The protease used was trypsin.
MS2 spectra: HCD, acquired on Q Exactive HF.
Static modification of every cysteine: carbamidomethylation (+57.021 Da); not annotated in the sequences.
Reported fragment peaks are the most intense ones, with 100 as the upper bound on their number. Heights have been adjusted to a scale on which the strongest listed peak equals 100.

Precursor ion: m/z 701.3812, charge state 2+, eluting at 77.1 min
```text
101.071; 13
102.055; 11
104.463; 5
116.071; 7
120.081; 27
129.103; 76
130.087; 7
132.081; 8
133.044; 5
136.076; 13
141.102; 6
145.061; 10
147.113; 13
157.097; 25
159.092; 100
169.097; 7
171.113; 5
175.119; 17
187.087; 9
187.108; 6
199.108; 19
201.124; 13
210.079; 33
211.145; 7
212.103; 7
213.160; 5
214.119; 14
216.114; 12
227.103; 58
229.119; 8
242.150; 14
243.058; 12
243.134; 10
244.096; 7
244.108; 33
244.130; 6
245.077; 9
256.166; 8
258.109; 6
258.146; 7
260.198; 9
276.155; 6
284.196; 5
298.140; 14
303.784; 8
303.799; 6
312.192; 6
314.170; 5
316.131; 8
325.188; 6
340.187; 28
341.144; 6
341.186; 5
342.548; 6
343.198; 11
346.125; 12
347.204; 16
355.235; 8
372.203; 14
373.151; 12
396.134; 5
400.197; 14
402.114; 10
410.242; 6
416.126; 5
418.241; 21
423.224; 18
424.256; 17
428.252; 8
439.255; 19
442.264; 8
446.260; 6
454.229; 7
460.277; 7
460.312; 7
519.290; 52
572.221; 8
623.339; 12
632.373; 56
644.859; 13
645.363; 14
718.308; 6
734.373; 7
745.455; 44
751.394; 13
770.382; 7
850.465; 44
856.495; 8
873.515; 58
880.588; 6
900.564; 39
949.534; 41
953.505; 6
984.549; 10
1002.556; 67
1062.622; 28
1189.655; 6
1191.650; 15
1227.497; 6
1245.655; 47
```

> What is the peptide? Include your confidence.
(carb)-IGWEQLLTATAR
Probability correct: 85%
Lower-ranked matches: none close

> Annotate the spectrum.
159.092: W immonium, 129.103: a1, 1002.556: y9, 873.515: y8, 632.373: y6, 519.290: y5, 1245.655: y11, 745.455: y7, 244.108: int(GW), 157.097: b1, 418.241: y4, 175.119: y1, 347.204: y3, 372.203: a3, 242.150: int(QL), 400.197: b3, 214.119: b2, 101.071: Q immonium, 216.114: int(GW-CO), 373.151: int(GWE), 623.339: y11++, 102.055: E immonium, 984.549: y9-H2O, 316.131: int(WE), 856.495: y8-NH3, 355.235: int(QLL), 428.252: y8-H2O++, 770.382: b6, 244.130: int(ATA), 258.109: int(EQ)

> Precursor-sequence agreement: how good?
Theoretical m/z = 701.3779, thus error = +4.7 ppm.